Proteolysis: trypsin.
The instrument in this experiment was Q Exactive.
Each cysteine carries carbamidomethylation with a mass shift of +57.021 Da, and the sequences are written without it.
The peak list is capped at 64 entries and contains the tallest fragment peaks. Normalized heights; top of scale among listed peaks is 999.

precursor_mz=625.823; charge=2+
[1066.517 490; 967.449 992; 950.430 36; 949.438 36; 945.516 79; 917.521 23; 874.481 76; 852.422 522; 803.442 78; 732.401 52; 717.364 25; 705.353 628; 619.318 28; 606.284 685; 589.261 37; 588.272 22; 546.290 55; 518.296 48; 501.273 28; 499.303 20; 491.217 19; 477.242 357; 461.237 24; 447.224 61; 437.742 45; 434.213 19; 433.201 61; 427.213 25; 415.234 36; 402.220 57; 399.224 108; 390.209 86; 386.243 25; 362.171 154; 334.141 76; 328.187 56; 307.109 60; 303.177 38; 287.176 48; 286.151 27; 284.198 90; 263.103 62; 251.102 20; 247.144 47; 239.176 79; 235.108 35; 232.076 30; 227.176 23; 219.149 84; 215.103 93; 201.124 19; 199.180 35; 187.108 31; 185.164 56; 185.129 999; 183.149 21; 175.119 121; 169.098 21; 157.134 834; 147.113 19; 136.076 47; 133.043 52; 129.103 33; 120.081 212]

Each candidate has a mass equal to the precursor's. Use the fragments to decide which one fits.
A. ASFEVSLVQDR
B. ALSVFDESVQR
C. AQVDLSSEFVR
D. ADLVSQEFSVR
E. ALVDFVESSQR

Which one? E, ALVDFVESSQR.

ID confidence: confident, 99%
Interpreted peaks: {"175.12": "y1", "303.18": "y2", "390.21": "y3", "477.24": "y4", "606.28": "y5", "705.35": "y6", "852.42": "y7", "967.45": "y8", "1066.52": "y9", "185.13": "b2", "284.20": "b3", "399.22": "b4", "546.29": "b5", "286.15": "y2-17", "588.27": "y5-18", "589.26": "y5-17", "949.44": "y8-18", "950.43": "y8-17", "157.13": "a2", "518.30": "a5", "187.11": "VD-28 internal", "215.10": "VD internal", "219.15": "FV-28 internal", "235.11": "DF-28 internal", "247.14": "FV internal", "263.10": "DF internal", "328.19": "LVD internal", "362.17": "VDF internal", "461.24": "VDFV internal", "491.22": "DFVE internal", "120.08": "Imm-F"}